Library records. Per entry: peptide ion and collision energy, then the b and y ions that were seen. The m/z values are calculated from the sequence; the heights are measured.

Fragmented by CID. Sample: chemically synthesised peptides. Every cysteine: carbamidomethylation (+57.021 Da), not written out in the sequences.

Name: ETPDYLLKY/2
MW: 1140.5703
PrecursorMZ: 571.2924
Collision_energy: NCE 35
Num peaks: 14
182.08 15 y1
231.10 6 b2
310.18 29 y2
423.26 26 y3
456.25 100 y7^2
480.76 3 b8^2
506.77 1 y8^2
536.34 29 y4
699.41 6 y5
719.32 1 b6
814.43 50 y6
832.41 6 b7
911.49 32 y7
960.50 8 b8

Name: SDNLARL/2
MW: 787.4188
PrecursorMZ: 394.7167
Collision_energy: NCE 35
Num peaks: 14
132.10 8 y1
203.07 33 b2
288.20 20 y2
293.69 12 y5^2
317.11 16 b3
329.17 18 b6^2
351.20 2 y6^2
359.24 100 y3
430.19 38 b4
472.32 29 y4
501.23 6 b5
586.37 74 y5
657.33 21 b6
701.39 2 y6

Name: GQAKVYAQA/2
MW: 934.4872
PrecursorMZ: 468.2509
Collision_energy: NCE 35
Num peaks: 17
186.09 16 b2
218.11 6 y2
257.12 7 b3
289.15 16 y3
359.70 10 b7^2
375.71 3 y7^2
385.22 9 b4
423.73 100 b8^2
439.74 4 y8^2
452.21 24 y4
484.29 9 b5
551.28 57 y5
647.35 31 b6
679.38 8 y6
718.39 22 b7
750.41 19 y7
846.45 3 b8

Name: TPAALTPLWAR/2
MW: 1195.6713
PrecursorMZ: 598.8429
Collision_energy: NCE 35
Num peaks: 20
199.11 6 b2
246.16 2 y2
270.14 14 b3
321.69 2 y5^2
341.18 22 b4
372.21 1 y6^2
432.24 4 y3
454.27 28 b5
499.79 3 y9^2
545.32 2 y4
548.32 29 y10^2
555.31 21 b6
642.37 95 y5
743.42 100 y6
765.45 2 b8
856.50 62 y7
927.54 25 y8
951.53 2 b9
998.58 21 y9
1022.57 1 b10